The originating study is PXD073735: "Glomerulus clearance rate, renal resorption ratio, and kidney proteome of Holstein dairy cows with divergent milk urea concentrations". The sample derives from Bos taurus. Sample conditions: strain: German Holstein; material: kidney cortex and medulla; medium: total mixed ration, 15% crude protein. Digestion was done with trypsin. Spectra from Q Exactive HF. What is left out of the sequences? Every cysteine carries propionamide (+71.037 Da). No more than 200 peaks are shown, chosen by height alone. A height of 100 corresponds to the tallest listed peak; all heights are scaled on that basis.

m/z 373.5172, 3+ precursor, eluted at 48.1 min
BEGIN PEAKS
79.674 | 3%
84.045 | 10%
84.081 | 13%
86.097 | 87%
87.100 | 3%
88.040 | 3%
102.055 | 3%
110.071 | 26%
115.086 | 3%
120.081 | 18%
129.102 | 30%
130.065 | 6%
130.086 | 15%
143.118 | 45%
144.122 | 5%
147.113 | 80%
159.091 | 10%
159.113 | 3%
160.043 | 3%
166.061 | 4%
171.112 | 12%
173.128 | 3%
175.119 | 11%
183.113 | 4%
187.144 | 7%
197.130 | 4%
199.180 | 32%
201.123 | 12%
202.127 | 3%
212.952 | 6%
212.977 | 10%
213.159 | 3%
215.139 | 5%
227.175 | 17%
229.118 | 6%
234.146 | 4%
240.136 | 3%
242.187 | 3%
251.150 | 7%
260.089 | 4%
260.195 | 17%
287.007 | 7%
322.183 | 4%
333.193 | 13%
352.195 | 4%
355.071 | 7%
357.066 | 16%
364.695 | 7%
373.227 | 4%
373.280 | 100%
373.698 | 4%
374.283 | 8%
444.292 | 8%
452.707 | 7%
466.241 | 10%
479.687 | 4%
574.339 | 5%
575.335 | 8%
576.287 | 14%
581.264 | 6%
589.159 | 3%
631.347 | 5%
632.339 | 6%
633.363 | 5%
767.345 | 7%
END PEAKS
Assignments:
175.119 → y1+ +R
322.183 → y2+ +F
466.241 → y4+ +GS
581.264 → y5+ +N(+0.98)
767.345 → y6+ +W
452.707 → y7++ +H
215.139 → b2+ +TI
352.195 → b3+ +H
197.130 → b2-H2O+
187.144 → a2+
260.089 → internal-N(+0.98)GS
86.097 → immonium L/I
110.071 → immonium H
120.081 → immonium F
159.091 → immonium W
87.100 → immonium L/I 13C
Potential peptides: {"TIHWN(+0.98)GSFR": "good"}
Modifications: deamidation on N5
Calculated mass: 1117.5305 Da
Error: -0.6 ppm
Share of listed intensity explained: 27%
Backbone bonds with an ion: 6 of 8
From protein: Peroxisomal N(1)-acetyl-spermine/spermidine oxidase (PAOX, Q865R1)
Residues: 250-258